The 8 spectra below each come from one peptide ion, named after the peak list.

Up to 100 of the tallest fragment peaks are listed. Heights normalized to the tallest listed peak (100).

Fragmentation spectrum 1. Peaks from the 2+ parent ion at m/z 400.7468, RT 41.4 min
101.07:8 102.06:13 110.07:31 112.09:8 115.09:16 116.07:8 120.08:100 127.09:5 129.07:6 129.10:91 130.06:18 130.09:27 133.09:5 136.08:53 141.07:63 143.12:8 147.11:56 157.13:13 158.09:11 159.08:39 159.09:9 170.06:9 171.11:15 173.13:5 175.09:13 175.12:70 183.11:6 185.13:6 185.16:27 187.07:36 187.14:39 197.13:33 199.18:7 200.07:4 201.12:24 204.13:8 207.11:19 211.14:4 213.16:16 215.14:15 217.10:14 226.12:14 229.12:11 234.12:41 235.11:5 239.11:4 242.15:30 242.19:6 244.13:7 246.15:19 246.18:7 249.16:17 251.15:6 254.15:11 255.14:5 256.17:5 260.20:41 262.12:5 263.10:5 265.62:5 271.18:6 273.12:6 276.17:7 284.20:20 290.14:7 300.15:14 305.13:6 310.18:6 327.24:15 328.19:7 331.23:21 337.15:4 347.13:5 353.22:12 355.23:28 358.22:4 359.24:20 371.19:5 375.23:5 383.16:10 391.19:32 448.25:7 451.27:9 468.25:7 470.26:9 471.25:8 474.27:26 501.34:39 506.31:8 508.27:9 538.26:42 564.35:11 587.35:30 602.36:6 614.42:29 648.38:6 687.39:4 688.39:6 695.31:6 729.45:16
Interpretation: ADLVAAIK, probability 99%
Mods: none
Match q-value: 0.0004
Measured neutral mass: 799.479 Da
Annotated peaks:
129.10 y1-H2O
130.09 y1-NH3
147.11 y1
159.08 a2
187.07 b2
242.19 y2-H2O
260.20 y2
300.15 b3
331.23 y3
470.26 b5
501.34 y5
614.42 y6
729.45 y7

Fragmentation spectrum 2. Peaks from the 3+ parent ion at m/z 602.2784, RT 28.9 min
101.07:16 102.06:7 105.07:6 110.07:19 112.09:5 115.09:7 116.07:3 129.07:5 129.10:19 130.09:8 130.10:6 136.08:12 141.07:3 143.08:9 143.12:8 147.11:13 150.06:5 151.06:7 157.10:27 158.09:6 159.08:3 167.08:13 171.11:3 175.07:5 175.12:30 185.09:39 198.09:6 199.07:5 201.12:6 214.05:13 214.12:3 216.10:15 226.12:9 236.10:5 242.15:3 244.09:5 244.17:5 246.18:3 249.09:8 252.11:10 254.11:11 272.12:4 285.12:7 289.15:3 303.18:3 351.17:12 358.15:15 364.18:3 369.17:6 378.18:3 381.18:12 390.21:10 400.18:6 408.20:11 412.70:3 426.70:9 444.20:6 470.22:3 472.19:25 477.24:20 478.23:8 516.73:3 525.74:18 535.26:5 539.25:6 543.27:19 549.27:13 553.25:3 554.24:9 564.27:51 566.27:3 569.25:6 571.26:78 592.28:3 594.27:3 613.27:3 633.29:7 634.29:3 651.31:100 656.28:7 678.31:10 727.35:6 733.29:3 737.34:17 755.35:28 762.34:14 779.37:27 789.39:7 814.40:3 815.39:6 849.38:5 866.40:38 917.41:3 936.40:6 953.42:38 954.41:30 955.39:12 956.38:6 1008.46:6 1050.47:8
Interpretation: YGHNVPSPSSQSSSSQR, probability 99%
Mods: none
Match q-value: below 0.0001
Measured neutral mass: 1803.813 Da
Annotated peaks:
101.07 Imm-Q
110.07 Imm-H
112.09 Imm-R-NH3
136.08 Imm-Y
157.10 PS-CO internal
158.09 y1-NH3
167.08 PS-H2O internal
175.07 SS internal
175.12 y1
185.09 PS internal
198.09 SQ-H2O internal
214.12 NV internal
216.10 SQ internal
252.11 HN internal
254.11 SPS-H2O internal
272.12 SPS internal
303.18 y2
358.15 b3
369.17 b7-H2O(2+)
378.18 b7(2+)
381.18 y7-H2O(2+)
390.21 y3
400.18 PSSQ internal
408.20 GHNV internal
426.70 b8(2+)
444.20 a4
470.22 b9(2+)
472.19 b4
477.24 y4
516.73 y10-H2O(2+)
525.74 y10(2+)
543.27 a5
553.25 b5-H2O
554.24 b5-NH3
564.27 y5
569.25 b11-NH3(2+)
571.26 b5
633.29 y6-H2O
634.29 y6-NH3
651.31 y6
727.35 a7
737.34 b7-H2O
755.35 b7
762.34 y7-NH3
779.37 y7
849.38 y8-NH3
866.40 y8
936.40 y9-NH3
1008.46 b10-H2O
1050.47 y10

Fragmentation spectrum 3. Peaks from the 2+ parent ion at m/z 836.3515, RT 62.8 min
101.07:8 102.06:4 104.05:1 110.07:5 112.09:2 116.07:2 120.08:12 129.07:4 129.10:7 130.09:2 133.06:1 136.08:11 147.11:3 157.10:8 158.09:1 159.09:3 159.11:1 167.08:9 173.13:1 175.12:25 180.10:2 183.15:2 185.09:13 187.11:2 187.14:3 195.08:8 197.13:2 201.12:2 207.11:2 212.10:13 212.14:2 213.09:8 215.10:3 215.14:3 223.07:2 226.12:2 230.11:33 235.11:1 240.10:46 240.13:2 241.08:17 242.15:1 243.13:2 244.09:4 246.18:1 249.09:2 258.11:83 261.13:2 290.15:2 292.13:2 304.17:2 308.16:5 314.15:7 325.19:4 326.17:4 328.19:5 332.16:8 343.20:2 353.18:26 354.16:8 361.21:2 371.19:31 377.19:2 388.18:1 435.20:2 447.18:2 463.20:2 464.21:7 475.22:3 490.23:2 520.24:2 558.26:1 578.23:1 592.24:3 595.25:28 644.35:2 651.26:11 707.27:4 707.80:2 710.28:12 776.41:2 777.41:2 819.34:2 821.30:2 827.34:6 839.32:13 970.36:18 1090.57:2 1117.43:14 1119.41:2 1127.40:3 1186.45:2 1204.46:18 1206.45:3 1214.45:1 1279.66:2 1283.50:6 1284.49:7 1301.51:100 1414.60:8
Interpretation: QEIPSFMEDMSSDR, probability 99%
Mods: none
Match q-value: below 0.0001
Measured neutral mass: 1670.688 Da
Annotated peaks:
101.07 a1
102.06 Imm-E
104.05 Imm-M
112.09 Imm-R-NH3
120.08 Imm-F
157.10 PS-CO internal
158.09 y1-NH3
167.08 PS-H2O internal
175.12 y1
185.09 PS internal
207.11 SF-CO internal
215.14 EI-CO internal
230.11 a2
235.11 SF internal
240.10 b2-H2O
241.08 b2-NH3
243.13 EI internal
258.11 b2
290.15 y2
314.15 PSF-H2O internal
332.16 PSF internal
343.20 a3
353.18 b3-H2O
354.16 b3-NH3
371.19 b3
447.18 y4-NH3
463.20 PSFM internal
464.21 y4
592.24 PSFME internal
595.25 y5
651.26 y11(2+)
707.27 PSFMED internal
707.80 y12(2+)
710.28 y6
821.30 y7-H2O
827.34 prec-H2O(2+)
839.32 y7
970.36 y8
1117.43 y9
1186.45 y10-H2O
1204.46 y10
1283.50 y11-H2O
1284.49 y11-NH3
1301.51 y11
1414.60 y12

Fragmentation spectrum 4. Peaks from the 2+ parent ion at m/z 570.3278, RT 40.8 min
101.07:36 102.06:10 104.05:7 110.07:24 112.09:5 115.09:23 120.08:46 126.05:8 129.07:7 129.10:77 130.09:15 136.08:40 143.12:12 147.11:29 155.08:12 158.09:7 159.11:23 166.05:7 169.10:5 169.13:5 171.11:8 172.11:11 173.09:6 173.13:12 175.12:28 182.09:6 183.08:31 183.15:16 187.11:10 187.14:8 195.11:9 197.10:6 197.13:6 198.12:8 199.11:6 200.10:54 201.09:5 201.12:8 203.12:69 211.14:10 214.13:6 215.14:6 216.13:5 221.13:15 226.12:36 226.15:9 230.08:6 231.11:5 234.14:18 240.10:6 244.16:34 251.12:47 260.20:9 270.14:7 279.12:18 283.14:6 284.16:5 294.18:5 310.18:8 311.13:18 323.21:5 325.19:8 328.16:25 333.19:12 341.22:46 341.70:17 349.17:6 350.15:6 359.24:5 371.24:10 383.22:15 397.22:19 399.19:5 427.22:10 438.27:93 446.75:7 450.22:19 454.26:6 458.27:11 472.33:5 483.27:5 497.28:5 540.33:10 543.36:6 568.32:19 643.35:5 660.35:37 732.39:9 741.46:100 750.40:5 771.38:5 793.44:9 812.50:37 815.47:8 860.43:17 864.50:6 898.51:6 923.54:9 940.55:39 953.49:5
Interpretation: AQQAPTALALR, probability 99%
Mods: none
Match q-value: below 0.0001
Measured neutral mass: 1138.641 Da
Annotated peaks:
101.07 Imm-Q
112.09 Imm-R-NH3
172.11 a2
175.12 y1
182.09 b2-H2O
183.08 b2-NH3
200.10 b2
270.14 APT internal
311.13 b3-NH3
328.16 b3
359.24 y3
371.24 y7(2+)
399.19 b4
454.26 PTALA internal
543.36 y5
741.46 y7
812.50 y8
940.55 y9

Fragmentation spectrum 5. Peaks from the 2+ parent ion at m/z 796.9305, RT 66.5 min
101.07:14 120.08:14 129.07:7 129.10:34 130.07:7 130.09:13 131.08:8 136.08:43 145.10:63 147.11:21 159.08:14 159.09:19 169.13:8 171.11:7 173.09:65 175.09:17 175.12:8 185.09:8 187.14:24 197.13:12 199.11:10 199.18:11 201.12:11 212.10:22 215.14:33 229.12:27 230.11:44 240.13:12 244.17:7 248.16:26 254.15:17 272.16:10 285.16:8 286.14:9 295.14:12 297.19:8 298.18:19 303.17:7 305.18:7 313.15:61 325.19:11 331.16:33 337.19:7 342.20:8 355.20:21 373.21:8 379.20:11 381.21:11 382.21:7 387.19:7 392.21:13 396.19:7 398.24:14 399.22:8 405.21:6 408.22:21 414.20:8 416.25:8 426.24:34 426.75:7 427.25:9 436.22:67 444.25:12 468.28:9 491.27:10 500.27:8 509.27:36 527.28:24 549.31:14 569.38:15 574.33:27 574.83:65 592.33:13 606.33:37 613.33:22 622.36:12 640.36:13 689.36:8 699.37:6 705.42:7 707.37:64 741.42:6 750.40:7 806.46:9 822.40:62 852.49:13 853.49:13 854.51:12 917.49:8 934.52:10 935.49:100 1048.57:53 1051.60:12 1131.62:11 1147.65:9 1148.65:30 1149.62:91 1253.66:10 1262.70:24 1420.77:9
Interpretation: TAGTLTIIDTGIGMTK, probability 99%
Mods: none
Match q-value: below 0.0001
Measured neutral mass: 1591.846 Da
Annotated peaks:
101.07 AG-CO internal
129.07 AG internal
129.10 y1-H2O
130.09 y1-NH3
131.08 GT-CO internal
145.10 a2
147.11 y1
159.08 GT internal
171.11 GI internal
173.09 b2
187.14 TL-CO internal
197.13 TL-H2O internal
201.12 ID-CO internal
212.10 b3-H2O
215.14 TL internal
229.12 ID internal
230.11 b3
248.16 y2
303.17 a4
313.15 b4-H2O
331.16 b4
342.20 IID internal
373.21 GTLT internal
379.20 y3
387.19 IDTG internal
426.24 b5-H2O
436.22 y4
527.28 b6-H2O
549.31 y5
606.33 y6
640.36 b7-H2O
689.36 y7-H2O
707.37 y7
822.40 y8
935.49 y9
1048.57 y10
1131.62 y11-H2O
1149.62 y11
1262.70 y12
1420.77 y14

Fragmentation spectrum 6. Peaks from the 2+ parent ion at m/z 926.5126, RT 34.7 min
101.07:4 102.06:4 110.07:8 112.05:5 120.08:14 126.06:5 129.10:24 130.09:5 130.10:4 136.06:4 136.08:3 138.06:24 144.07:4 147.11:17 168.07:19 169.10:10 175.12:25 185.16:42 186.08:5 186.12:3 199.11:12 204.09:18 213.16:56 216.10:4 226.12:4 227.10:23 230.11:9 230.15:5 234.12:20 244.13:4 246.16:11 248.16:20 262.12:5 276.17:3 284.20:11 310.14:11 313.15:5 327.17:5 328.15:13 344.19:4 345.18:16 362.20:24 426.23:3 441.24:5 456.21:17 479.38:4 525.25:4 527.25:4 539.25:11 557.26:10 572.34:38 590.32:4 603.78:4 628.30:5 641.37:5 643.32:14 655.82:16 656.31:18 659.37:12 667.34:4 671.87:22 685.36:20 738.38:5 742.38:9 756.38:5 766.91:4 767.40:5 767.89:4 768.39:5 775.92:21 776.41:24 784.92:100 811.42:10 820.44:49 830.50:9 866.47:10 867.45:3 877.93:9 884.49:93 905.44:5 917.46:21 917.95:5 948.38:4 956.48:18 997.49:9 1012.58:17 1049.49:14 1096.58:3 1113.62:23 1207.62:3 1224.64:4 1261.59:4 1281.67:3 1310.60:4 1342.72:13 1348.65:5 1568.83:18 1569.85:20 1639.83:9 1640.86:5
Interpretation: IVAPETQTKPQSPINTK, probability 99%
Mods: none
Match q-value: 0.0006
Measured neutral mass: 1851.011 Da
Annotated peaks:
101.07 Imm-Q
102.06 Imm-E
129.10 y1-H2O
130.09 y1-NH3
147.11 y1
169.10 AP internal
185.16 a2
199.11 PE-CO internal
213.16 b2
216.10 QS internal
226.12 PQ internal
227.10 PE internal
230.11 TQ internal
230.15 y2-H2O
248.16 y2
284.20 b3
310.14 PET-H2O internal
313.15 PQS internal
328.15 PET internal
344.19 y3-H2O
345.18 y3-NH3
362.20 y3
441.24 KPQS internal
456.21 PETQ internal
557.26 PETQT internal
572.34 y5
641.37 y6-H2O
659.37 y6
671.87 y12(2+)
775.92 y14-H2O(2+)
776.41 y14-NH3(2+)
784.92 y14(2+)
811.42 y15-H2O(2+)
820.44 y15(2+)
866.47 y8-H2O
867.45 y8-NH3
884.49 y8
1012.58 y9
1113.62 y10
1342.72 y12
1568.83 y14

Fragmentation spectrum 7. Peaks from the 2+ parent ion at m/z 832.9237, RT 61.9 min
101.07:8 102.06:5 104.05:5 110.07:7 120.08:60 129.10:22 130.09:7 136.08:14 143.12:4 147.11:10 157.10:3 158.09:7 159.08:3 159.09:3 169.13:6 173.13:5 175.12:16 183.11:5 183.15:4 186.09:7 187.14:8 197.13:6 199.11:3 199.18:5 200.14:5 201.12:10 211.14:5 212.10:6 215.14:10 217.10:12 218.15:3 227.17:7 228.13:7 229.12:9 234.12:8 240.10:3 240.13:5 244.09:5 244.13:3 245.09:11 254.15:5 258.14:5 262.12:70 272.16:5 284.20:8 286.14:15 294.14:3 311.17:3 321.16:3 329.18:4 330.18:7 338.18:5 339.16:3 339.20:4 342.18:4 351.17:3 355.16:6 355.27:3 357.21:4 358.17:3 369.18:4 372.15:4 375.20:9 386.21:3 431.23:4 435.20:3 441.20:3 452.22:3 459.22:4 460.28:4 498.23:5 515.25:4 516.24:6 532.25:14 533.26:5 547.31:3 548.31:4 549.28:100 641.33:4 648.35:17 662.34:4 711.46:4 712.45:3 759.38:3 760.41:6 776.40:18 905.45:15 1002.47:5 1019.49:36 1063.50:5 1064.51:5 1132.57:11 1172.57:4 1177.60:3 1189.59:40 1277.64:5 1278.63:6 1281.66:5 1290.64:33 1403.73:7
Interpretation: FNLTGLNEQVPNYR, probability 98%
Mods: none
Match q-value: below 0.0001
Measured neutral mass: 1663.833 Da
Annotated peaks:
101.07 Imm-Q
102.06 Imm-E
120.08 Imm-F
136.08 Imm-Y
158.09 y1-NH3
169.13 VP-CO internal
175.12 y1
187.14 LT-CO internal
197.13 VP internal
200.14 NL-CO internal
212.10 PN internal
215.14 LT internal
228.13 NL internal
234.12 a2
244.09 NE internal
245.09 b2-NH3
254.15 LTG-H2O internal
262.12 b2
272.16 LTG internal
311.17 VPN internal
321.16 y2-NH3
329.18 NLT internal
338.18 y2
358.17 b3-NH3
372.15 NEQ internal
375.20 b3
386.21 NLTG internal
435.20 y3-NH3
452.22 y3
459.22 b4-NH3
516.24 b5-NH3
532.25 y4-NH3
549.28 y4
648.35 y5
776.40 y6
905.45 y7
1002.47 y8-NH3
1019.49 y8
1132.57 y9
1172.57 y10-NH3
1189.59 y10
1290.64 y11
1403.73 y12

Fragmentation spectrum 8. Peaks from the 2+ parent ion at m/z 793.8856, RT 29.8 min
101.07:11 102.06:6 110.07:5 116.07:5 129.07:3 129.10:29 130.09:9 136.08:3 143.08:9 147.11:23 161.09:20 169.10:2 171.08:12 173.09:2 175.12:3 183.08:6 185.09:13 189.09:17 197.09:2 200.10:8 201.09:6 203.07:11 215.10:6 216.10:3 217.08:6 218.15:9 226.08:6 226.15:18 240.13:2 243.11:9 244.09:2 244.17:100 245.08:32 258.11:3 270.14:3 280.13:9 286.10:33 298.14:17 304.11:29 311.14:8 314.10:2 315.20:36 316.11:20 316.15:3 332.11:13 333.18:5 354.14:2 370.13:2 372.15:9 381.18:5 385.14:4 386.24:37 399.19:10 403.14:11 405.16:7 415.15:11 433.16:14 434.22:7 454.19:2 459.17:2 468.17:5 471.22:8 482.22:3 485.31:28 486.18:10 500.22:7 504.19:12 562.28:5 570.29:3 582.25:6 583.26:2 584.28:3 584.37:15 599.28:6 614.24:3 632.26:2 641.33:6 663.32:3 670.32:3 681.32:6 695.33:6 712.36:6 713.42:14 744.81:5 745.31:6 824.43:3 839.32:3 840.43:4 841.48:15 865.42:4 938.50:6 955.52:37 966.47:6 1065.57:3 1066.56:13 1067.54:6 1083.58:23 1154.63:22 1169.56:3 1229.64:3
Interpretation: TSDEAQNQEVVAAPK, probability 99%
Mods: none
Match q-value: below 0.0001
Measured neutral mass: 1585.757 Da
Annotated peaks:
101.07 Imm-Q
102.06 Imm-E
129.10 y1-H2O
130.09 y1-NH3
143.08 AA internal
147.11 y1
161.09 a2
169.10 AP internal
171.08 b2-H2O
173.09 EA-CO internal
183.08 EA-H2O internal
189.09 b2
200.10 AQ internal
201.09 EA internal
203.07 SD internal
217.08 DE-CO internal
226.15 y2-H2O
240.13 AAP internal
243.11 QN internal
244.17 y2
245.08 DE internal
258.11 QE internal
286.10 b3-H2O
304.11 b3
314.10 SDE-H2O internal
315.20 y3
316.11 DEA internal
332.11 SDE internal
354.14 NQE-H2O internal
372.15 NQE internal
386.24 y4
403.14 SDEA internal
405.16 a4
415.15 b4-H2O
433.16 b4
471.22 NQEV internal
485.31 y5
486.18 b5-H2O
504.19 b5
584.37 y6
614.24 b6-H2O
713.42 y7
841.48 y8
938.50 y9-NH3
955.52 y9
1065.57 y10-H2O
1066.56 y10-NH3
1083.58 y10
1154.63 y11

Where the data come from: The sample was taken from Drosophila melanogaster. Cleaved with trypsin. Run on Q Exactive, fragmented with HCD.